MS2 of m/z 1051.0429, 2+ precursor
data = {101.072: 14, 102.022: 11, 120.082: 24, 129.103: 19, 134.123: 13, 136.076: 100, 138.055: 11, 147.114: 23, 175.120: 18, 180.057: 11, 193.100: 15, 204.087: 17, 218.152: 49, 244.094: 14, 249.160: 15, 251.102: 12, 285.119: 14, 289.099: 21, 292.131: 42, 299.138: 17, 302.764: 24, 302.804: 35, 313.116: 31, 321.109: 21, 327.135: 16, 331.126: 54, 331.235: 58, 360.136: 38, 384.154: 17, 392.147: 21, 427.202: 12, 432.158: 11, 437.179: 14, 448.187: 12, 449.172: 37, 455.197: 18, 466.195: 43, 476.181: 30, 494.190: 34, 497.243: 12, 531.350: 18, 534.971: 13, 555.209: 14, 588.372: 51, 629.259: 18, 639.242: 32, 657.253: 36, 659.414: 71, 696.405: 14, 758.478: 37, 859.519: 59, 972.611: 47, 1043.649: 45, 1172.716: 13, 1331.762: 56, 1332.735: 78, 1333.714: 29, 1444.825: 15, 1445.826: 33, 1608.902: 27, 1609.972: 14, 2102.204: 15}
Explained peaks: Imm-Y at 136.08, y7 at 659.41, y9 at 859.52, y3 at 331.24, b4 at 331.13, y6 at 588.37, y2 at 218.15, y10 at 972.61, y11 at 1043.65, a5 at 466.20, internal-AGY at 292.13, internal-C(cam)QA at 360.14, y8 at 758.48, b6 at 657.25, b5 at 494.19, b6-H2O at 639.24, b4-H2O at 313.12, b5-H2O at 476.18, y1 at 147.11, internal-C(cam)Q at 289.10, y1-H2O at 129.10, y5 at 531.35, a6 at 629.26, internal-AGYY at 455.20, internal-YY-CO at 299.14, internal-GYY at 384.15, internal-YY at 327.14, y14 at 1444.83, internal-DAG at 244.09, Imm-Q at 101.07, internal-GYYI at 497.24
Shortlist:
- SDAGYYIC(cam)QALTVAGSILAK: 99%
PTMs: carbamidomethylation on C8
Formula: C93H149N23O30S
Calculated monoisotopic mass: 2100.0561 Da
Precursor error: +7.2 ppm
Explained intensity: 62%
Residues whose order the peaks leave open: S1-G4, I7-Q9, S16-I17

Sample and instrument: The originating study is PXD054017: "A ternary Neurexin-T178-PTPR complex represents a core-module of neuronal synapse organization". Organisms in this study: Mus musculus and Rattus norvegicus. enzyme=trypsin. Fragmentation = HCD.